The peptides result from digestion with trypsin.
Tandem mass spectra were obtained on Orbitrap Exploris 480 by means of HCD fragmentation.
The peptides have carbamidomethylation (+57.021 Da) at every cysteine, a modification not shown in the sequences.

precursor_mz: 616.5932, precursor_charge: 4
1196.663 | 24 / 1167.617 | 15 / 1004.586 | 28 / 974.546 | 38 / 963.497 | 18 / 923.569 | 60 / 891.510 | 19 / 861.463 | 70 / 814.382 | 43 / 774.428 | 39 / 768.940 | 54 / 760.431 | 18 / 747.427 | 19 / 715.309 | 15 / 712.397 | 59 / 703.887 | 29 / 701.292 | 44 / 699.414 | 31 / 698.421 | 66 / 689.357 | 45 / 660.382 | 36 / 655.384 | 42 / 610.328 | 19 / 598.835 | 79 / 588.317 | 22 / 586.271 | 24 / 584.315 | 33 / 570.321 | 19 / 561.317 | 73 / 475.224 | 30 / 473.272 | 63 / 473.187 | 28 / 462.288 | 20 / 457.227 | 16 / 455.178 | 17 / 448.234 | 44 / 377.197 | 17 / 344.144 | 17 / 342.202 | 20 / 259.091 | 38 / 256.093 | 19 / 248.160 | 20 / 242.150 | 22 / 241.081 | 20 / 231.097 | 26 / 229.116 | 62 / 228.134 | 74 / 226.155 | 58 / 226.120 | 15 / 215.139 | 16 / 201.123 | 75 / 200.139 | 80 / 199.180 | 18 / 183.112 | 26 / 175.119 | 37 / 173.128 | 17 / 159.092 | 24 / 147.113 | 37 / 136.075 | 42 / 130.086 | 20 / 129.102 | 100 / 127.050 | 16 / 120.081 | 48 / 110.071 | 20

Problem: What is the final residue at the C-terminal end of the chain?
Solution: That is lysine (K).

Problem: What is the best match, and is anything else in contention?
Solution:
- VEEDLDLILNLGSEPKPKPQTK (prob. 90%)

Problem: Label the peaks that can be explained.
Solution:
129.102 → y1-H2O+
598.835 → y11++
201.123 → a2+
228.134 → y4-H2O++
561.317 → y10-H2O++
698.421 → y6+
473.272 → y4+
229.116 → b2+
923.569 → y8+
712.397 → y13++
226.155 → int PK
768.940 → y14++
701.292 → b6+
814.382 → b7+
259.091 → int EE
147.113 → y1+
703.887 → y13-NH3++
473.187 → b4+
231.097 → int EE-CO
1196.663 → y11+
586.271 → b5+
241.081 → int EE-H2O
130.086 → y1-NH3+
248.160 → y2+
462.288 → y8++
342.202 → int LDL
570.321 → y10++
760.431 → y14-NH3++
455.178 → b4-H2O+
344.144 → int DLD
457.227 → int DLDL
226.120 → int PQ

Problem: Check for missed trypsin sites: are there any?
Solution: Missed sites: 0.

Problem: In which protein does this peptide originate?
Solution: HCLS1-binding protein 3 (Hs1bp3, Q3TC93), residues 312 to 333.

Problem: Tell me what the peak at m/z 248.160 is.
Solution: m/z 248.160, ion y2+, the last 2 residues (TK), charge 1+.